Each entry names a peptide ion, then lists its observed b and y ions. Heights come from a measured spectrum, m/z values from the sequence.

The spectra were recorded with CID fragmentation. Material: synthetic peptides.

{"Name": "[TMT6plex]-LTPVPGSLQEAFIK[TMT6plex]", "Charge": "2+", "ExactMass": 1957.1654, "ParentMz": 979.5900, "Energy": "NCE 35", "peak_list": [[343.2543, 120, "b1"], [376.2757, 200, "y1"], [444.3019, 320, "b2"], [489.3598, 120, "y2"], [636.4282, 120, "y3"], [640.4232, 560, "b4"], [659.8820, 240, "y10²⁺"], [707.4653, 160, "y4"], [808.4665, 80, "y13²⁺"], [836.5079, 80, "y5"], [881.5294, 40, "b7"], [964.5665, 80, "y6"], [1077.6505, 40, "y7"], [1122.6720, 40, "b9"], [1164.6826, 40, "y8"], [1251.7146, 120, "b10"], [1318.7568, 1000, "y10"], [1322.7517, 80, "b11"], [1469.8202, 120, "b12"], [1514.8781, 640, "y12"], [1582.9042, 160, "b13"], [1615.9257, 200, "y13"]]}

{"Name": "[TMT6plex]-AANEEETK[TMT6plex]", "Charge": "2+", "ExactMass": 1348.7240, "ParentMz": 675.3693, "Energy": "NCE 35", "peak_list": [[301.2073, 444, "b1"], [372.2444, 481, "b2"], [376.2757, 537, "y1"], [477.3234, 926, "y2"], [486.2874, 500, "b3"], [489.7507, 333, "y6²⁺"], [525.2692, 37, "y7²⁺"], [606.3660, 944, "y3"], [615.3300, 944, "b4"], [735.4086, 1000, "y4"], [744.3726, 796, "b5"], [864.4512, 611, "y5"], [873.4152, 871, "b6"], [974.4628, 296, "b7"], [978.4941, 629, "y6"], [1049.5312, 926, "y7"]]}

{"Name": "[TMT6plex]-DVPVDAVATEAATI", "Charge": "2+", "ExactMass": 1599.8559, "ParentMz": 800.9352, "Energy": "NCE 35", "peak_list": [[345.1971, 136, "b1"], [444.2656, 182, "b2"], [605.3141, 1000, "y6"], [640.3867, 182, "b4"], [676.3512, 227, "y7"], [755.4137, 45, "b5"], [775.4196, 45, "y8"], [826.4508, 91, "b6"], [925.5192, 500, "b7"], [996.5563, 227, "b8"], [1097.6040, 136, "b9"], [1157.6049, 182, "y12"], [1226.6466, 227, "b10"], [1256.6732, 91, "y13"], [1297.6837, 91, "b11"]]}

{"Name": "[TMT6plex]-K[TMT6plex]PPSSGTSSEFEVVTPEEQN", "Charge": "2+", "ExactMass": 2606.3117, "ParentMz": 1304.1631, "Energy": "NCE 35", "peak_list": [[587.4281, 680, "b1"], [616.2573, 620, "y5"], [684.4809, 20, "b2"], [708.8904, 160, "b10²⁺"], [717.3050, 420, "y6"], [781.5336, 20, "b3"], [782.4246, 140, "b11²⁺"], [816.3734, 40, "y7"], [846.9459, 740, "b12²⁺"], [868.5657, 50, "b4"], [896.4801, 830, "b13²⁺"], [915.4418, 40, "y8"], [946.0143, 910, "b14²⁺"], [955.5977, 40, "b5"], [996.5381, 960, "b15²⁺"], [1012.6191, 20, "b6"], [1044.4844, 30, "y9"], [1109.5858, 150, "b17²⁺"], [1113.6669, 60, "b7"], [1174.1071, 310, "b18²⁺"], [1191.5529, 20, "y10"], [1200.6989, 60, "b8"], [1238.1364, 330, "b19²⁺"], [1287.7308, 60, "b9"], [1407.6274, 10, "y12"], [1416.7734, 170, "b10"], [1563.8419, 140, "b11"], [1652.7286, 10, "y15"], [1692.8845, 340, "b12"], [1791.9529, 510, "b13"], [1891.0214, 1000, "b14"], [1992.0690, 760, "b15"]]}

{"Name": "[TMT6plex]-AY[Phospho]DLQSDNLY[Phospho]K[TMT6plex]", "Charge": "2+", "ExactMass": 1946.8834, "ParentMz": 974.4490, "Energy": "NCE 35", "peak_list": [[301.2073, 50, "b1"], [376.2757, 250, "y1"], [481.2333, 10, "y5²⁺"], [544.2370, 250, "b2"], [619.3054, 220, "y2"], [659.2639, 990, "b3"], [732.3895, 190, "y3"], [772.3480, 360, "b4"], [846.4324, 1000, "y4"], [900.4066, 520, "b5"], [961.4594, 100, "y5"], [987.4386, 30, "b6"], [1048.4913, 440, "y6"], [1102.4656, 860, "b7"], [1216.5084, 140, "b8"], [1289.6340, 620, "y8"], [1329.5925, 170, "b9"], [1404.6609, 50, "y9"], [1572.6222, 130, "b10"], [1647.6906, 20, "y10"]]}

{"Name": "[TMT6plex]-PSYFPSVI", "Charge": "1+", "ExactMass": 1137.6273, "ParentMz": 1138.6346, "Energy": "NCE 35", "peak_list": [[414.2550, 100, "b2"], [415.2551, 10, "y4"], [562.3235, 10, "y5"], [577.3184, 440, "b3"], [724.3867, 1000, "b4"], [725.3868, 90, "y6"], [821.4395, 30, "b5"], [908.4716, 190, "b6"], [1007.5400, 640, "b7"]]}

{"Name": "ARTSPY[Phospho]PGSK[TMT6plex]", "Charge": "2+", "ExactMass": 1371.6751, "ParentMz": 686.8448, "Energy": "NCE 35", "peak_list": [[228.1455, 60, "b2"], [329.1932, 50, "b3"], [376.2757, 90, "y1"], [416.2252, 840, "b4"], [430.7095, 40, "y5²⁺"], [463.3078, 40, "y2"], [479.2358, 40, "y6²⁺"], [513.2780, 30, "b5"], [520.3292, 10, "y3"], [522.7518, 20, "y7²⁺"], [573.2757, 20, "y8²⁺"], [617.3820, 260, "y4"], [651.3262, 120, "y9²⁺"], [756.3076, 70, "b6"], [860.4117, 150, "y5"], [910.3818, 20, "b8"], [957.4644, 1000, "y6"], [997.4139, 20, "b9"], [1044.4965, 80, "y7"], [1145.5441, 40, "y8"]]}

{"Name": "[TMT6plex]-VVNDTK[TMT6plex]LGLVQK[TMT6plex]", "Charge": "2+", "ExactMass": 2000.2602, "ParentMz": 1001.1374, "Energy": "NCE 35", "peak_list": [[329.2386, 100, "b1"], [376.2757, 190, "y1"], [428.3070, 130, "b2"], [504.3343, 280, "y2"], [542.3500, 60, "b3"], [558.3448, 30, "b6²⁺"], [603.4027, 200, "y3"], [614.8869, 20, "b7²⁺"], [643.3976, 30, "b8²⁺"], [657.3769, 650, "b4"], [672.9526, 1000, "y8²⁺"], [699.9397, 70, "b9²⁺"], [716.4868, 100, "y4"], [730.4661, 90, "y9²⁺"], [749.4739, 130, "b10²⁺"], [758.4246, 50, "b5"], [773.5082, 440, "y5"], [787.4875, 170, "y10²⁺"], [813.5032, 240, "b11²⁺"], [837.0217, 360, "y11²⁺"], [886.5923, 370, "y6"], [1115.6825, 280, "b6"], [1228.7666, 310, "b7"], [1243.8502, 130, "y7"], [1285.7880, 110, "b8"], [1344.8979, 680, "y8"], [1398.8721, 220, "b9"], [1459.9248, 90, "y9"], [1497.9404, 310, "b10"], [1573.9678, 150, "y10"], [1625.9990, 170, "b11"], [1673.0361, 140, "y11"]]}

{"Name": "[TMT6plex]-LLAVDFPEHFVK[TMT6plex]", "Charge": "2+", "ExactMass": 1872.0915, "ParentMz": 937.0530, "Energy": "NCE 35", "peak_list": [[343.2543, 150, "b1"], [376.2757, 160, "y1"], [456.3383, 200, "b2"], [475.3441, 120, "y2"], [493.2870, 10, "y6²⁺"], [527.3754, 290, "b3"], [566.8213, 20, "y7²⁺"], [622.4125, 160, "y3"], [626.4438, 250, "b4"], [699.8846, 40, "b10²⁺"], [709.3875, 10, "y10²⁺"], [741.4708, 1000, "b5"], [749.4188, 20, "b11²⁺"], [759.4715, 230, "y4"], [765.9295, 40, "y11²⁺"], [888.5392, 370, "b6"], [985.5920, 490, "b7"], [1114.6345, 130, "b8"], [1132.6353, 680, "y7"], [1247.6622, 260, "y8"], [1251.6935, 80, "b9"], [1346.7306, 130, "y9"], [1398.7620, 70, "b10"], [1417.7677, 130, "y10"], [1497.8303, 90, "b11"], [1530.8518, 90, "y11"]]}

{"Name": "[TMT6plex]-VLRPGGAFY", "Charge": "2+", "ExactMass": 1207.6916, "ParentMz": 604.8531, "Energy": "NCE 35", "peak_list": [[182.0812, 44, "y1"], [329.2386, 578, "b1"], [376.7527, 56, "b5²⁺"], [405.2634, 89, "b6²⁺"], [440.7374, 322, "y8²⁺"], [442.3227, 211, "b2"], [514.2296, 767, "y5"], [598.4238, 144, "b3"], [611.2824, 122, "y6"], [752.4980, 22, "b5"], [767.3835, 178, "y7"], [809.5195, 44, "b6"], [880.5566, 1000, "b7"], [1027.6250, 133, "b8"]]}

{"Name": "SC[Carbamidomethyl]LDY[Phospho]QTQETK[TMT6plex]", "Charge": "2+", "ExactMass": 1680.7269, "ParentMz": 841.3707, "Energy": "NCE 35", "peak_list": [[248.0699, 60, "b2"], [361.1540, 80, "b3"], [376.2757, 830, "y1"], [418.2398, 30, "y5²⁺"], [476.1810, 140, "b4"], [477.3234, 990, "y2"], [482.2691, 40, "y6²⁺"], [603.7839, 60, "y7²⁺"], [606.3660, 1000, "y3"], [661.2974, 110, "y8²⁺"], [717.8394, 580, "y9²⁺"], [719.2106, 300, "b5"], [734.4246, 750, "y4"], [835.4723, 240, "y5"], [847.2692, 50, "b6"], [948.3169, 350, "b7"], [963.5308, 580, "y6"], [1076.3755, 240, "b8"], [1205.4181, 460, "b9"], [1206.5605, 520, "y7"], [1306.4657, 290, "b10"], [1321.5874, 330, "y8"], [1434.6715, 90, "y9"]]}